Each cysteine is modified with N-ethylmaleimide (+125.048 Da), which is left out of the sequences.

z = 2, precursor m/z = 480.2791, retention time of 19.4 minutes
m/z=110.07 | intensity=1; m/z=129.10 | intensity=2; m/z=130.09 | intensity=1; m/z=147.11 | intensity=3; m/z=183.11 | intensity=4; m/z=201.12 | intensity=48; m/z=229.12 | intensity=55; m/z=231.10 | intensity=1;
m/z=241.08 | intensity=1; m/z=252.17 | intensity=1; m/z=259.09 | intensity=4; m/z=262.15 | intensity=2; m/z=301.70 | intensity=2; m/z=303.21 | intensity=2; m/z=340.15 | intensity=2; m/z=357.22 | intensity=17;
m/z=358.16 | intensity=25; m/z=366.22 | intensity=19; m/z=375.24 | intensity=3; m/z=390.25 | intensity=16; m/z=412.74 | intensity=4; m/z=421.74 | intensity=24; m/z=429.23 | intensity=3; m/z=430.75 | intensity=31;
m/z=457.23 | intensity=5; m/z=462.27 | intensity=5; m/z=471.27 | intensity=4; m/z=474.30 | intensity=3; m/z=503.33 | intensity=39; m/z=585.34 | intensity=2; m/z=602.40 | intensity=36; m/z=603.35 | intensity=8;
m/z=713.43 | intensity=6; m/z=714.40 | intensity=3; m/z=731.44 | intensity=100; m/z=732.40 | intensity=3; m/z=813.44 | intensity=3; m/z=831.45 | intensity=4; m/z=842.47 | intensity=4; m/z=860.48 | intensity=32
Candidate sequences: {"VEEVLSRK": "very high"}
Mods: none
Formula: C41H74N12O14
Monoisotopic mass: 958.5447 Da
Intensity explained: 92%
Measured neutral mass: 958.544 Da
Order not shown by the fragments: none
Peak labels: y1-18 (129.10); y1-17 (130.09); y1 (147.11); a2 (201.12); b2 (229.12); internal EE-28 (231.10); internal EE-18 (241.08); y4^2 (252.17); internal EE (259.09); y5^2 (301.70); y2 (303.21); b3-18 (340.15); y6-18^2 (357.22); b3 (358.16); y6^2 (366.22); y3 (390.25); y7-18^2 (421.74); a4 (429.23); y7^2 (430.75); b4 (457.23); p-18^2 (471.27); y4 (503.33); y5 (602.40); y6-18 (713.43); y6 (731.44); b7 (813.44); y7-18 (842.47); y7 (860.48)

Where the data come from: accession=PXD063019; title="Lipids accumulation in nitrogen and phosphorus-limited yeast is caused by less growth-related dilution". Species listed for the study: Yarrowia lipolytica and Rhodotorula toruloides. Experimental condition: strain: IFO0880; material: cells; method: label-free data-dependent acquisition, Orbitrap Fusion Lumos. For digestion, trypsin was used. Acquired with HCD fragmentation.